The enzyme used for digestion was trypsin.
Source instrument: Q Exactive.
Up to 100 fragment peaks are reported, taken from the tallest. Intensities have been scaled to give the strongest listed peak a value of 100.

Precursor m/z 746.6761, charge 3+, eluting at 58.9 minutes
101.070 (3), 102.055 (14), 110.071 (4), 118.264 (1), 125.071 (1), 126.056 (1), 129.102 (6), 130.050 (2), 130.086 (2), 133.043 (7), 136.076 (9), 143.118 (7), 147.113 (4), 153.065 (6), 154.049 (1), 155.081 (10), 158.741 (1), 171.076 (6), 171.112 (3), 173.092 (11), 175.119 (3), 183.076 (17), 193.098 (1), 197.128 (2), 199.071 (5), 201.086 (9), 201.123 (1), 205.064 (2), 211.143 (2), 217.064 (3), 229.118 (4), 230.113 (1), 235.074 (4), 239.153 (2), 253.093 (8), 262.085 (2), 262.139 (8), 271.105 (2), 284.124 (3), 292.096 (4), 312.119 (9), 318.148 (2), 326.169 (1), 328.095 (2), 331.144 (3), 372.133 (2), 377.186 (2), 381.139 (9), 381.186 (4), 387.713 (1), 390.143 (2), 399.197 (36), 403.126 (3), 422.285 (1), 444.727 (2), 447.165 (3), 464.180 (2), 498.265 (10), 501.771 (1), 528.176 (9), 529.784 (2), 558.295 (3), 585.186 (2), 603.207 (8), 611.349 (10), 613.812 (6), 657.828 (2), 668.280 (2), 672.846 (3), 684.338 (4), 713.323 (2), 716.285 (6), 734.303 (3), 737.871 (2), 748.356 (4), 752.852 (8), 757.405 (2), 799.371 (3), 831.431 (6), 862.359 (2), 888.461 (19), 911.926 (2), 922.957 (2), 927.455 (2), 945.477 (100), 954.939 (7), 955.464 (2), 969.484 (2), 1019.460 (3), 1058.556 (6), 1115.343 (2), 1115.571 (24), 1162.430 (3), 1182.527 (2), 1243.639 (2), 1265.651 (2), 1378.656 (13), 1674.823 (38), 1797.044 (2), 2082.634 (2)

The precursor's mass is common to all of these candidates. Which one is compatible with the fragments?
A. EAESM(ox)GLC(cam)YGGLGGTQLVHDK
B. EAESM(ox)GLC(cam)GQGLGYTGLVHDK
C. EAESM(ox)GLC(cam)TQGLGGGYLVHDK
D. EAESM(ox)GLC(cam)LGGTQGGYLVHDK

Answer C: EAESM(ox)GLC(cam)TQGLGGGYLVHDK.

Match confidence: 99%
Ions assigned: 147.11: y_1; 262.14: y_2; 399.20: y_3; 498.27: y_4; 611.35: y_5; 387.71: y_6++; 831.43: y_7; 888.46: y_8; 444.73: y_8++; 945.48: y_9; 1058.56: y_10; 529.78: y_10++; 1115.57: y_11; 558.30: y_11++; 1243.64: y_12; 672.85: y_13++; 752.85: y_14++; 1674.82: y_16; 954.94: y_18++; 1019.46: y_19++; 201.09: b_2; 734.30: b_7; 129.10: y_1-H2O; 130.09: y_1-NH3; 381.19: y_3-H2O; 927.46: y_9-H2O; 613.81: y_12-NH3++; 183.08: b_2-H2O; 312.12: b_3-H2O; 603.21: b_6-H2O; 716.29: b_7-H2O; 1162.43: b_11-H2O; 102.06: a_1; 173.09: a_2; 143.12: GL-CO internal; 171.11: GL internal; 205.06: M(ox)G internal; 217.06: SM(ox)-H2O internal; 230.11: TQ internal; 235.07: SM(ox) internal; 253.09: HD internal; 262.09: C(cam)T internal; 292.10: SM(ox)G internal; 318.15: M(ox)GL internal; 331.14: GLC(cam) internal; 372.13: C(cam)TQ-H2O internal; 390.14: C(cam)TQ internal; 447.17: C(cam)TQG internal; 101.07: Imm-Q; 110.07: Imm-H; 133.04: Imm-C(cam); 136.08: Imm-Y